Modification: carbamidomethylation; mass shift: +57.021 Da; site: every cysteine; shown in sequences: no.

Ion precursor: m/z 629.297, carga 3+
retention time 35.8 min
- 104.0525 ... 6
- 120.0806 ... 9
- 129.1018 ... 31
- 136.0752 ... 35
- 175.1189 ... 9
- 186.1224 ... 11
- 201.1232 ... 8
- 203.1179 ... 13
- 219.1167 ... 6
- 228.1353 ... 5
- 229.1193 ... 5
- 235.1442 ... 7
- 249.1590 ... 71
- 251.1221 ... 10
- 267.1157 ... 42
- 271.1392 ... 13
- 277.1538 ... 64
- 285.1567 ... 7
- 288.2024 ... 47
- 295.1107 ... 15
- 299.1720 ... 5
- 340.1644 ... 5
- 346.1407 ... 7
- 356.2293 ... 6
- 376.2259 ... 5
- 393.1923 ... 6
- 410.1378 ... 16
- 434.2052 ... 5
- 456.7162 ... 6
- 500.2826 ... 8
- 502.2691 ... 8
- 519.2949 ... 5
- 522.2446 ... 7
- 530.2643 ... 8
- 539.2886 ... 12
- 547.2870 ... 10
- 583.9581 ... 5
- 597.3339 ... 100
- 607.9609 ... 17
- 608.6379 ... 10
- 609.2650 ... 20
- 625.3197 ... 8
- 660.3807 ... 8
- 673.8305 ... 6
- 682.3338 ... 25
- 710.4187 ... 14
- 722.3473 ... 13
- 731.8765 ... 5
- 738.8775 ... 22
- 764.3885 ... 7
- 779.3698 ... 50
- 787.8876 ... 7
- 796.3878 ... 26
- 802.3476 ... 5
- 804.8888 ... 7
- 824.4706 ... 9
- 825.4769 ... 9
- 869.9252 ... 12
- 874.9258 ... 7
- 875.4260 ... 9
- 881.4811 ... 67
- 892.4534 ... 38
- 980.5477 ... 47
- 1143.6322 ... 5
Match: M(ox)FDLNGDGKLGLSEMSR (99%)
Share of listed intensity explained: 34%; Bond coverage: 11 of 16; Source protein: Calretinin (CALB2, P22676); Protein's organism: Homo sapiens; Precursor neutral mass: 1884.869 Da; Order not shown by the fragments: N5-D7, G8-K9, S13-E14, M15-S16
Marked peaks: 175.12 (y1+), 393.19 (y3+), 609.27 (y5+), 722.35 (y6+), 779.37 (y7+), 892.45 (y8+), 539.29 (y10++), 682.33 (y13++), 738.88 (y14++), 796.39 (y15++), 869.93 (y16++), 295.11 (b2+), 410.14 (b3+), 875.43 (y8-NH3+), 502.27 (y9-NH3++), 346.14 (b3-CH4SO+), 267.12 (a2+), 607.96 (precursor-CH4SO+++), 285.16 (int(LNG)), 356.23 (int(GKLG)), 104.05 (immonium M), 120.08 (immonium F)

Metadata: The sample is from Homo sapiens. Protease for the digest: trypsin. For these spectra the fragmentation method was HCD.